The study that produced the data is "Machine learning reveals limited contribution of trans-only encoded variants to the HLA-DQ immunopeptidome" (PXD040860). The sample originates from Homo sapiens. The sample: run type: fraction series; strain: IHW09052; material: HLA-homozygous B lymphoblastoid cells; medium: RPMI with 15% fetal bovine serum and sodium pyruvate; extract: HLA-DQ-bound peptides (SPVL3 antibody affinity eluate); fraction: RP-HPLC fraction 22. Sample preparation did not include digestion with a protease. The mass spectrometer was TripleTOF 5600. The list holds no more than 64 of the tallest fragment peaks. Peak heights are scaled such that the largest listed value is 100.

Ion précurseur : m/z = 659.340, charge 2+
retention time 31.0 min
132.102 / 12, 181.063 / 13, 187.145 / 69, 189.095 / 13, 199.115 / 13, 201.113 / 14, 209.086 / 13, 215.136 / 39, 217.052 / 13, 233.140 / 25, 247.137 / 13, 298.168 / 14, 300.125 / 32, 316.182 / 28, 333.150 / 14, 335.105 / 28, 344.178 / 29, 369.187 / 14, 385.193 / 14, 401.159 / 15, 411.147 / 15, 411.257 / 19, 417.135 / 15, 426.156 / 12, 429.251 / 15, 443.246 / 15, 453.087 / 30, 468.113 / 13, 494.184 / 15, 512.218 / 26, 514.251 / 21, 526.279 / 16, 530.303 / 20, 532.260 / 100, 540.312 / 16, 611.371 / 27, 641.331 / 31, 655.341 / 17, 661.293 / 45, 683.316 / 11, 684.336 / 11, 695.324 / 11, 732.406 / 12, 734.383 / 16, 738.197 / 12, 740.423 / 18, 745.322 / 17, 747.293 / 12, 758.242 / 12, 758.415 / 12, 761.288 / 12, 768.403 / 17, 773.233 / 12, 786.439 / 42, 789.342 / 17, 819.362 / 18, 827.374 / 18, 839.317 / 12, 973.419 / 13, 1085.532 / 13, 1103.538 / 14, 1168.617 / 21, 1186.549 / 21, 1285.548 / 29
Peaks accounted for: 132.102 is y1 +I, 532.260 is y5, 661.293 is y6 +E, 1103.538 is y10, 215.136 is b2 +TI, 316.182 is b3 +T, 786.439 is b7, 1085.532 is b10 +PSD, 514.251 is y5-18, 411.257 is b4-18, 540.312 is b5-18, 768.403 is b7-18, 187.145 is a2, 344.178 is int. TLE, 443.246 is int. TLEV
Peptide: TITLEVEPSDTI - 99%
Mods: none
Explained intensity: 37%
Cleavages seen: 6 of 11
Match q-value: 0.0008
Measured neutral mass: 1316.665 Da